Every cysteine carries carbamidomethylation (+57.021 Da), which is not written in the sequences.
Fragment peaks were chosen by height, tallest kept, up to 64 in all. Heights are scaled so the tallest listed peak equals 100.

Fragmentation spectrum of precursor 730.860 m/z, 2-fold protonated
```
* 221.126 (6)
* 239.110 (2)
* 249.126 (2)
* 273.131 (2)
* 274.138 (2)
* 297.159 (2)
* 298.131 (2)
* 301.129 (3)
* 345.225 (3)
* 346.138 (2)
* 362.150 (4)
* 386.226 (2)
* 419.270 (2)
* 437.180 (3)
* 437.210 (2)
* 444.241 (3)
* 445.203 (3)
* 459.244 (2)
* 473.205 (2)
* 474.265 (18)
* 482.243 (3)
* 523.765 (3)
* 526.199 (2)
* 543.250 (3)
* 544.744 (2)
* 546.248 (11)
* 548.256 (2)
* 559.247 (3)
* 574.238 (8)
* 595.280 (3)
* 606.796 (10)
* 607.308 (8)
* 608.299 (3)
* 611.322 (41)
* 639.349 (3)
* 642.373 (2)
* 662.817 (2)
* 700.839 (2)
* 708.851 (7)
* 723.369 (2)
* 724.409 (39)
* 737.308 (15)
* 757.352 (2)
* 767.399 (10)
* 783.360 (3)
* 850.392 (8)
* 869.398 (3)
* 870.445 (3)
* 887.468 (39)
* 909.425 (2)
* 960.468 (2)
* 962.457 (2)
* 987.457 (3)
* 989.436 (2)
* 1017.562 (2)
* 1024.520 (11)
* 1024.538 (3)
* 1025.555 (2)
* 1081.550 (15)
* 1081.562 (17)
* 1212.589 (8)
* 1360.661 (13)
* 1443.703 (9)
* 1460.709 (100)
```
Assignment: TFMGHYLHEVAR
P(correct): 99%
Other contenders: none in contention
Elemental formula: C66H97N19O17S
Theoretical neutral mass: 1459.7031 Da
Source protein: Albumin (Alb, P07724)
Precursor neutral mass: 1459.705 Da
Termini: one end was not made by the enzyme
Assigned peaks: 1460.709 precursor, 611.322 y5, 887.468 y7, 724.409 y6, 474.265 y4, 1081.550 y9, 737.308 b6, 546.248 a5, 606.796 y10 2+, 574.238 b5, 850.392 b7, 1212.589 y10, 221.126 a2, 362.150 b3-H2O, 987.457 b8, 345.225 y3, 1024.538 y8, 437.180 b4, 444.241 y7 2+, 870.445 y7-NH3, 301.129 int. HY, 437.210 int. HEVA, 249.126 b2

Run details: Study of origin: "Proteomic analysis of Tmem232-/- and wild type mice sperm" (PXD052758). Sample source (organism): Mus musculus. Conditions of this sample: material: sperm from caudal epididymis; time: 8 weeks old; multiplexed genotypes: Tmem232 knockout and wild type. Cleavage enzyme: trypsin. Mass spectrometer: timsTOF Pro. Where isotope peaks gave a fragment's charge, it was converted to its singly charged m/z.